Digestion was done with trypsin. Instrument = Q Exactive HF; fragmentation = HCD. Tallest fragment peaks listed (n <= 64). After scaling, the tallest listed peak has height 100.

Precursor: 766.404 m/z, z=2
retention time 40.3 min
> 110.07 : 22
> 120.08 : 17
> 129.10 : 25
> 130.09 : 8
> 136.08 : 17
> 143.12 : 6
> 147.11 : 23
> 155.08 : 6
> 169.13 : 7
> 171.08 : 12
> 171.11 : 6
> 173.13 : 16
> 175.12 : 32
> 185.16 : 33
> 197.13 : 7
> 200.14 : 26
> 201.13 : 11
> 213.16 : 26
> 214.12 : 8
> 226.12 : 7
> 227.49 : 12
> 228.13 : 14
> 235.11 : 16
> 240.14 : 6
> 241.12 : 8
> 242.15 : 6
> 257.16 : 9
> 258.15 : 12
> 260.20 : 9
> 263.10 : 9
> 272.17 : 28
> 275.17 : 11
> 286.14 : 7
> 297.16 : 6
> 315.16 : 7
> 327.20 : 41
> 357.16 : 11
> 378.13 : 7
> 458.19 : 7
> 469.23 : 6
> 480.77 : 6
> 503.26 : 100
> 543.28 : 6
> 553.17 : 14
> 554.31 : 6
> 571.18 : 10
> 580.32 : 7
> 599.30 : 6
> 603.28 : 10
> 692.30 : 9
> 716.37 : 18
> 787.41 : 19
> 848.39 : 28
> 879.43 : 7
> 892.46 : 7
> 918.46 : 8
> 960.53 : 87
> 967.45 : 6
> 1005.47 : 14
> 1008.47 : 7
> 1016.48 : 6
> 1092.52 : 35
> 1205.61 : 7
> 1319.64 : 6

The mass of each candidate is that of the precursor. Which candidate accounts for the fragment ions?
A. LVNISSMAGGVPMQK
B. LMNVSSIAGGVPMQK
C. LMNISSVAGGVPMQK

A
Matched b and y ions by option: 12 for A, 5 for B and 5 for C.

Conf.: firm, 99%
Identified fragments:
y1 147.11
y2 275.17
y4 503.26
y7 716.37
y8 787.41
y9 918.46
y10 1005.47
y11 1092.52
y12 1205.61
y13 1319.64
b2 213.16
b3 327.20
y1-H2O 129.10
y1-NH3 130.09
y2-NH3 258.15
a2 185.16
int(GGV) 214.12
int(NIS-H2O) 297.16
int(NIS) 315.16
int(PMQ) 357.16